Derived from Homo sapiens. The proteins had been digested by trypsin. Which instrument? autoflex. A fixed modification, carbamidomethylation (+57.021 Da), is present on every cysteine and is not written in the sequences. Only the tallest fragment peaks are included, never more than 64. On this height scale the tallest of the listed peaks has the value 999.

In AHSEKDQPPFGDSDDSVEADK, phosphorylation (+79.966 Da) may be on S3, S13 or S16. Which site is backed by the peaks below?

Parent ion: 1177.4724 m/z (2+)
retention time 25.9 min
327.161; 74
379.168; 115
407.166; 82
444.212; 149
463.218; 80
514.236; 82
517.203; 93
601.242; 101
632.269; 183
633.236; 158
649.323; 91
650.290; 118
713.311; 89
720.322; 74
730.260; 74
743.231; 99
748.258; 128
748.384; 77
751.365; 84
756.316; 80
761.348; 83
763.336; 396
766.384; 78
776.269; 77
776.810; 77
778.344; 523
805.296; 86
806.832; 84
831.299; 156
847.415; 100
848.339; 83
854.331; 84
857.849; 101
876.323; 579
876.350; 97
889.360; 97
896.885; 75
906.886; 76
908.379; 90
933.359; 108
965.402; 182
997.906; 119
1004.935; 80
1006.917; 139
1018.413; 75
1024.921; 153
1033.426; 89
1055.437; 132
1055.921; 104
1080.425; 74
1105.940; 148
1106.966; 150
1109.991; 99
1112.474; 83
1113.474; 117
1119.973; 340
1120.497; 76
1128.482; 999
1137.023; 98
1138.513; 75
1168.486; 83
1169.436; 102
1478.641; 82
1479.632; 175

The fragment evidence, b_5 at 633.236, b_6 at 748.258 and b_7 at 876.323, agrees with S3 but not with S13. Supporting ion data: b_5 at 633.236, y_7 at 763.336 and b_7 at 876.323. Fit: S3, not S16. S3 bears the modification, and the peptide is AHS[Phospho]EKDQPPFGDSDDSVEADK.

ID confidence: confident, 99%
Peak assignments: 763.336 (y_7), 965.402 (y_9), 1080.425 (y_10), 1478.641 (y_14), 633.236 (b_5), 748.258 (b_6), 876.323 (b_7), 444.212 (y_4-H2O), 407.166 (b_4-H3PO4), 650.290 (b_6-H3PO4), 730.260 (b_6-H2O), 778.344 (b_7-H3PO4), 848.339 (b_16-H3PO4 2+), 997.906 (b_19-H3PO4 2+), 1055.437 (b_20-H3PO4 2+), 1128.482 (precursor-H3PO4 2+)